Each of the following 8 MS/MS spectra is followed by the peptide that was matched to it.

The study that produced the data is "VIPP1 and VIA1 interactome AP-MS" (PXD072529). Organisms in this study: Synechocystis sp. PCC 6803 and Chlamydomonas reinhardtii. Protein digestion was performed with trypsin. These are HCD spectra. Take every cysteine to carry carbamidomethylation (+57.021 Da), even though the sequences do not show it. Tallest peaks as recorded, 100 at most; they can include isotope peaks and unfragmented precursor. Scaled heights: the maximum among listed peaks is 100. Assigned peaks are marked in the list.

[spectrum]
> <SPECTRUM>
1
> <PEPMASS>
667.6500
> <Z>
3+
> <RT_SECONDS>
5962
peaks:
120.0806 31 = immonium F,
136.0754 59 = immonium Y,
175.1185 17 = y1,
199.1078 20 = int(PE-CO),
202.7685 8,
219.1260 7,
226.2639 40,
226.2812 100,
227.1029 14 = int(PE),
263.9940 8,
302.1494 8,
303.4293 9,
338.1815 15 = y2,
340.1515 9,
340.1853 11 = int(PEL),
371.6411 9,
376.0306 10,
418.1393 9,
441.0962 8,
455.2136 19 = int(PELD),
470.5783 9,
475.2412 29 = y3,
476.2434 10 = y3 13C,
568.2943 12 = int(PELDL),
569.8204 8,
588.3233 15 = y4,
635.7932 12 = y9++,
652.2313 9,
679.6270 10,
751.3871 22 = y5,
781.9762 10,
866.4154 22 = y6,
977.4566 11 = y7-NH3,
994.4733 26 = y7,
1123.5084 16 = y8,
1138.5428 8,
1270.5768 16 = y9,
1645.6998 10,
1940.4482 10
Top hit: YPELDLFEQDYLHYR, near certain
Calculated mass: 1999.9316 Da
Taxon: Chlamydomonas reinhardtii

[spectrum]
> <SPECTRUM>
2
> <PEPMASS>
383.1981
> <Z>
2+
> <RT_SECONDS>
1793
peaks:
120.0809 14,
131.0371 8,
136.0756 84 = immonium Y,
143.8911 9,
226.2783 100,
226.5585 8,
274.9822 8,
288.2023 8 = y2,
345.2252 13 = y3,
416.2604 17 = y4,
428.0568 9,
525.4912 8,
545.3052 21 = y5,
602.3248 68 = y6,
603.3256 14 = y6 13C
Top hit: YGEAGLR, very likely
Calculated mass: 764.3817 Da
Taxon: Chlamydomonas reinhardtii

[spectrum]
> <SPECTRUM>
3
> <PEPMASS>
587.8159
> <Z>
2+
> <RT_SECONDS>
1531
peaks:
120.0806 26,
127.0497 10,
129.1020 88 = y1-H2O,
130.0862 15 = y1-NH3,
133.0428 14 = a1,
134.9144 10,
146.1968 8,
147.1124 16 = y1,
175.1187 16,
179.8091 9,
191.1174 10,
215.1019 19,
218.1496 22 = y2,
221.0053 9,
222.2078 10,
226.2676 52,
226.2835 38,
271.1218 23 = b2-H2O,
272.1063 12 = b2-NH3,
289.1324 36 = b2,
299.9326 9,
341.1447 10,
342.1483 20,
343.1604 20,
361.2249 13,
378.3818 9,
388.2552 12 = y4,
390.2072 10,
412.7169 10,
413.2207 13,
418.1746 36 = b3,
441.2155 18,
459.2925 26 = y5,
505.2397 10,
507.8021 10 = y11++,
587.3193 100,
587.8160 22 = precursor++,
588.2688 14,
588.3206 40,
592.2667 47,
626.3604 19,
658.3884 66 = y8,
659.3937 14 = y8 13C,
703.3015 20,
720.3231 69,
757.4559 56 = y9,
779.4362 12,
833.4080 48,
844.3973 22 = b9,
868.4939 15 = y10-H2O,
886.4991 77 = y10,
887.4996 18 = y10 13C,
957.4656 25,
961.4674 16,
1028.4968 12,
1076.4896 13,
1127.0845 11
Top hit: CKEVGAAAGIAK, near certain
Calculated mass: 1173.6176 Da
Taxon: Chlamydomonas reinhardtii

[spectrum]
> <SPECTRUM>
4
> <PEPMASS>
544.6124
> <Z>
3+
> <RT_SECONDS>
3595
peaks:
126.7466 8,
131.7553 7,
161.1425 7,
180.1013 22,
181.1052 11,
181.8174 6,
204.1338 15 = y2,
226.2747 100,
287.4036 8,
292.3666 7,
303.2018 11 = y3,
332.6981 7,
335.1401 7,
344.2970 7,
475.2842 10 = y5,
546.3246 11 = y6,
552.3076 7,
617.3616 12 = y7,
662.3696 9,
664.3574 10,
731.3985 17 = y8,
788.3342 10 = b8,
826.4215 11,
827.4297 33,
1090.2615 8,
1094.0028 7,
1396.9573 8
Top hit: ESLESGANINAATAVGK, very likely
Calculated mass: 1630.8162 Da
Taxon: Chlamydomonas reinhardtii

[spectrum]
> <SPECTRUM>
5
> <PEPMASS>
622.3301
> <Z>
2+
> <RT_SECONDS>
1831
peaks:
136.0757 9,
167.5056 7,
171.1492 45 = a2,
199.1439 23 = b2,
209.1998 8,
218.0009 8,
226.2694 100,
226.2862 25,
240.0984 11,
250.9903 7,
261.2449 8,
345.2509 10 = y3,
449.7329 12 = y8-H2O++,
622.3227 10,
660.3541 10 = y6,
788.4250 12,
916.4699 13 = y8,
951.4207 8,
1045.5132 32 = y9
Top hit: VVEQQEGEVVK, near certain
Calculated mass: 1242.6456 Da
Taxon: Chlamydomonas reinhardtii

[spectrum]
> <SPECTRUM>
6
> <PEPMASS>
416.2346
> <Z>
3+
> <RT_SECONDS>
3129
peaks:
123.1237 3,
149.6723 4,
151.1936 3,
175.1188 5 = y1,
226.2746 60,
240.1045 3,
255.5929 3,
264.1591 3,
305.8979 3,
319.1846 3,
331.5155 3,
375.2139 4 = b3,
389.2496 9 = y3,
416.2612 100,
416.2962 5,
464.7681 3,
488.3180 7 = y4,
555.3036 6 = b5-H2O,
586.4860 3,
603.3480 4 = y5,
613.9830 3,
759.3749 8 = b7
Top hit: FRAPTADVTLR, near certain
Calculated mass: 1245.6830 Da
Taxon: Chlamydomonas reinhardtii

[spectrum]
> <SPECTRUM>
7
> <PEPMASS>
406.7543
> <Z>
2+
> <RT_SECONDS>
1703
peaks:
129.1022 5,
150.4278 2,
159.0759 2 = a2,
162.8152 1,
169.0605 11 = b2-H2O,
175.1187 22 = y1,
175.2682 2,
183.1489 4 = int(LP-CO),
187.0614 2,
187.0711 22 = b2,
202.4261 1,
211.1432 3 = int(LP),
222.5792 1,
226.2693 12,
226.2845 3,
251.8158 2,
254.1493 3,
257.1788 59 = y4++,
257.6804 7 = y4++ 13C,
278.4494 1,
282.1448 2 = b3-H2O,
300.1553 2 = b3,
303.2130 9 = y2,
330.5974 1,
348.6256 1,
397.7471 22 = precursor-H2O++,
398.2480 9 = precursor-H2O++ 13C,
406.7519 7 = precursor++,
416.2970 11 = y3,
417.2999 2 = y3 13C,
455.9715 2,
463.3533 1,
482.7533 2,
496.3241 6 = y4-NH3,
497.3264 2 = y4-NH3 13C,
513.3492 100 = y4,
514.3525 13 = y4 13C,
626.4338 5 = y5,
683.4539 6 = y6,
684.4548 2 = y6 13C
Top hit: EGLPLKR, near certain
Calculated mass: 811.4916 Da
Taxon: Chlamydomonas reinhardtii

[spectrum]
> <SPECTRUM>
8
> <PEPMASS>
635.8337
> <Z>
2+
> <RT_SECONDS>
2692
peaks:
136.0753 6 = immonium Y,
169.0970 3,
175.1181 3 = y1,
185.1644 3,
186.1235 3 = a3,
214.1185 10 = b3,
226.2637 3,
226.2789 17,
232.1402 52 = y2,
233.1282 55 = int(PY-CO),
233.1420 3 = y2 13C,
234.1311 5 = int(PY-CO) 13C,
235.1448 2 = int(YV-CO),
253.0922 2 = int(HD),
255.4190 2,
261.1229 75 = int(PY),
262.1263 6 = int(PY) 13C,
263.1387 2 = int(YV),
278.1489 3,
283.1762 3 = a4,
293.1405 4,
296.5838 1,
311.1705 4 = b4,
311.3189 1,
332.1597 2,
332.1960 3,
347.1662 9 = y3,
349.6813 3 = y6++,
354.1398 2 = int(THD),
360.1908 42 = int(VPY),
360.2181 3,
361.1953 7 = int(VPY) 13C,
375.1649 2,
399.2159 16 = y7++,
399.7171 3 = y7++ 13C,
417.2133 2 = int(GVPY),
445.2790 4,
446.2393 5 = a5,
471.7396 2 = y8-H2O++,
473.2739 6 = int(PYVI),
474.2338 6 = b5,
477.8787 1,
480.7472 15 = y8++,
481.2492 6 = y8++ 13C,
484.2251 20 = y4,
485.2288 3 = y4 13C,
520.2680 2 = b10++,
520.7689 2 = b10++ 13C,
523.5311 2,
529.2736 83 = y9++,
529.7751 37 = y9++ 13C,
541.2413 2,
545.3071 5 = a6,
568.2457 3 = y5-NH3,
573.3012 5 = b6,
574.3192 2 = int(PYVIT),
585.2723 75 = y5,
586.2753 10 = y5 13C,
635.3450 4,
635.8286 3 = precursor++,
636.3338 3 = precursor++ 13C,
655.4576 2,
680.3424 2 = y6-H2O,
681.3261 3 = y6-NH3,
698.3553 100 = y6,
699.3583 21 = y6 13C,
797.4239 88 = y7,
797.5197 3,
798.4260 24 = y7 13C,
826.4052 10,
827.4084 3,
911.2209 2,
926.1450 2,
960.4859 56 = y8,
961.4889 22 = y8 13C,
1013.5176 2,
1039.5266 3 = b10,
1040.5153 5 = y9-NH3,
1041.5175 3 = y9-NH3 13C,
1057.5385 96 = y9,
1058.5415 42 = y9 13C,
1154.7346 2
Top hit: GGVPYVITHDGR, very likely
Calculated mass: 1269.6466 Da
Taxon: Chlamydomonas reinhardtii